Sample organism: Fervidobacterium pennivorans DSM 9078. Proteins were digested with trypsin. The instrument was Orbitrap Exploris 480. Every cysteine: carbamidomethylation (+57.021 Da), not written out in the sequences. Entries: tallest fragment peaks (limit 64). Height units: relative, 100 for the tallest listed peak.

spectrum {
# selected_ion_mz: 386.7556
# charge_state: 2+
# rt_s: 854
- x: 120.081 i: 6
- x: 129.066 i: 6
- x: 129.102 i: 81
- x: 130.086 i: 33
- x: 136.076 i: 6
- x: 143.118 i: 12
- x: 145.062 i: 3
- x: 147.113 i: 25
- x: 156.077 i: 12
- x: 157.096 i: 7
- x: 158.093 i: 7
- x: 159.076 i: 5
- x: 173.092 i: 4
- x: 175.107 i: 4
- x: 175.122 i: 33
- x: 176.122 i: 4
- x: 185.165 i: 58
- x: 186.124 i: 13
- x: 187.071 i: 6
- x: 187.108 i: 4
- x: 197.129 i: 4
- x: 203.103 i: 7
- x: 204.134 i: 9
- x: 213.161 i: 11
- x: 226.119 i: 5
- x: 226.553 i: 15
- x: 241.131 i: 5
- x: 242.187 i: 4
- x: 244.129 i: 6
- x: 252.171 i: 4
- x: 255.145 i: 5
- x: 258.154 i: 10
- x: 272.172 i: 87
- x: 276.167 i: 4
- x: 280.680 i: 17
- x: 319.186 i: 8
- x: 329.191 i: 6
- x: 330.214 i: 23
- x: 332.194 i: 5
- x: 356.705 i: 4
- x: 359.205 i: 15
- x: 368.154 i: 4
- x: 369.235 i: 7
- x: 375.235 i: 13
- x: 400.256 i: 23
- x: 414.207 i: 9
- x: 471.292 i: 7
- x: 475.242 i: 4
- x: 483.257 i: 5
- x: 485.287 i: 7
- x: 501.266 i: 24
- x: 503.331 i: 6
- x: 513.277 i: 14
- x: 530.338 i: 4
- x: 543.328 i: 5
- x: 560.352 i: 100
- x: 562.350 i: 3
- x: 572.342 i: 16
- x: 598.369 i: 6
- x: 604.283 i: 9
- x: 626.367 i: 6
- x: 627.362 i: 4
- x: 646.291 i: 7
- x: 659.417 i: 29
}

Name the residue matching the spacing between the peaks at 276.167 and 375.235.
That is a gap of 99.068, so it matches valine (V) (residue mass 99.068).

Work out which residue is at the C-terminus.
Arginine, written R.

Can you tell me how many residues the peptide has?
7 residues long.

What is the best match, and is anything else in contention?
IVGKVTR (99%)

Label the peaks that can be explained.
| m/z | ion |
|---|---|
| 560.352 | y5 |
| 185.165 | a2 |
| 175.122 | y1 |
| 659.417 | y6 |
| 330.214 | y6^2 |
| 280.680 | y5^2 |
| 375.235 | y3 |
| 213.161 | b2 |
| 258.154 | y2-H2O |
| 158.093 | y1-NH3 |
| 503.331 | y4 |
| 543.328 | y5-NH3 |
| 276.167 | y2 |
| 242.187 | a3 |
| 252.171 | y4^2 |

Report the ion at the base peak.
m/z 560.352 = y5; the last 5 residues (GKVTR), charge 1+.